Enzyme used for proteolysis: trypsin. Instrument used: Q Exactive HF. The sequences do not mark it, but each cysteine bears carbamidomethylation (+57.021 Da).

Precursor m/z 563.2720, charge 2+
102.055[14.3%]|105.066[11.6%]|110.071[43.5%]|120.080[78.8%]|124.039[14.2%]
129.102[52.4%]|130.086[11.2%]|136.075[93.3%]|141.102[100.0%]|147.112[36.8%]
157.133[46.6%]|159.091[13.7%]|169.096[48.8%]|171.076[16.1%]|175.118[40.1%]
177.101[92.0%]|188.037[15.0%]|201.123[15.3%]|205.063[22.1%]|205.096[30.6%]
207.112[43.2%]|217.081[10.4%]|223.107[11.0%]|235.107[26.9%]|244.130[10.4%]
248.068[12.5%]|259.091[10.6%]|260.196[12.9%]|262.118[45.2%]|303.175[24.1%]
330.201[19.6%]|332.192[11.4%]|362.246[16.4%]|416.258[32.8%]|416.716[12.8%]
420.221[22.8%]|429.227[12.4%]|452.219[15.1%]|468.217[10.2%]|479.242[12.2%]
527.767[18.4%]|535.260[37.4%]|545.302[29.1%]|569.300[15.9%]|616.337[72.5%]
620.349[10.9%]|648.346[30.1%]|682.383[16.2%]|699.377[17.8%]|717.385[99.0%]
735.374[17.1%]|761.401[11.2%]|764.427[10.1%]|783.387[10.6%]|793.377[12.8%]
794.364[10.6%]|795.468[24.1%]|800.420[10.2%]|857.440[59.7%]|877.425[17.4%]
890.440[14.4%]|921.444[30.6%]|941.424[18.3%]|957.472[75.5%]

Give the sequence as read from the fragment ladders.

Precursor m/z 563.2720 at 2+ works out to 1124.529 Da neutral mass.

y ions in order from the C-terminus, measured from water plus a proton (19.018):
y1 175.118: +156.100 = R
y2 303.175: +128.057 = Q
y3 416.258: +113.083 = L/I
y4 545.302: +129.044 = E
y5 616.337: +71.035 = A
y6 717.385: +101.048 = T
y8 921.444: +204.059 = a gap (could be G + M(+15.99), in either order)
Remainder from the last y ion to MH+: 204.09 = a gap (could be F + G, in either order)

b-ion series, N-terminus onward, starting at 1.007 (a proton):
b2 205.096: +204.089 = a gap (could be F + G, in either order)
b3 262.118: +57.022 = G

b 262.118 plus y 717.385 differs from the neutral mass plus two protons by 147.04 = M(+15.99)

The steps fix <gap 204.089>GM[+15.9949]TAELQR, where a mass stands for residues that they leave open. Any L could be I.

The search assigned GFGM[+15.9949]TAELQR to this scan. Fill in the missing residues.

The gap of 204.089 is GF, calculated 204.090.
The whole peptide comes to 1124.528 Da, against 1124.529 measured.

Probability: 0.99
Fragment annotation: 175.118 y1, 303.175 y2, 416.258 y3, 545.302 y4, 616.337 y5, 717.385 y6, 921.444 y8, 205.096 b2, 262.118 b3, 699.377 y6-H2O, 800.420 y7-CH4SO, 857.440 y8-CH4SO, 452.219 y8-H2O^2, 177.101 a2, 102.055 imm. E, 120.080 imm. F